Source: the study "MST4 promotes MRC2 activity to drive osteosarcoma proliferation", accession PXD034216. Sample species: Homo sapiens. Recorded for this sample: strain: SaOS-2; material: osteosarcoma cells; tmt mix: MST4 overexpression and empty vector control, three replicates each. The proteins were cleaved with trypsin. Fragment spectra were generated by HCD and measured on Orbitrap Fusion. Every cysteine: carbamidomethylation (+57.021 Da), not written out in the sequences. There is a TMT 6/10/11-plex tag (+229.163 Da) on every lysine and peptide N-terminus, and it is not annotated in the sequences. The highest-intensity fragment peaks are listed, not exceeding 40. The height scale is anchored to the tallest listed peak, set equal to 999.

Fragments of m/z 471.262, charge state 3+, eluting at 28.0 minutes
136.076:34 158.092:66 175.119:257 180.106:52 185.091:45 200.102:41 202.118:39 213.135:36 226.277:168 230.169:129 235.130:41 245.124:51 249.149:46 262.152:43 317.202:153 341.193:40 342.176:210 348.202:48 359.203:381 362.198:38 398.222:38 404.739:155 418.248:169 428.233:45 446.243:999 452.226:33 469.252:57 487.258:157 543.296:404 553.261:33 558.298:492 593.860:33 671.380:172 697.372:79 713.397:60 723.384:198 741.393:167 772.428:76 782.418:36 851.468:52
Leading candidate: SEPPTLAQPSR
ID confidence: confident, 99%
Alternative assignments: nothing close
Chemical formula: C58[13C]4H103N16[15N]O20
Calculated mass: 1410.7670 Da
Explained intensity: 85%
Backbone bonds with an ion: 10 of 10
Protein match: STE20-like serine/threonine-protein kinase (SLK, Q9H2G2)
Position in protein: 250-260
Neutral mass: 1410.764 Da
Matched peaks:
136.076 34 none
158.092 66 y1-NH3
175.119 257 y1
180.106 52 y3(2+)
185.091 45 internal PS
200.102 41 internal AQ
202.118 39 none
213.135 36 none
226.277 168 none
230.169 129 whole tag
235.130 41 y4-H2O(2+)
245.124 51 y2-NH3
249.149 46 none
262.152 43 y2
317.202 153 b1
341.193 40 y3-H2O
342.176 210 y3-NH3
348.202 48 none
359.203 381 y3
362.198 38 none
398.222 38 none
404.739 155 none
418.248 169 a2
428.233 45 b2-H2O
446.243 999 b2
452.226 33 none
469.252 57 y4-H2O
487.258 157 y4
543.296 404 b3
553.261 33 none
558.298 492 y5
593.860 33 none
671.380 172 y6
697.372 79 none
713.397 60 a5
723.384 198 b5-H2O
741.393 167 b5
772.428 76 y7
782.418 36 none
851.468 52 y8-H2O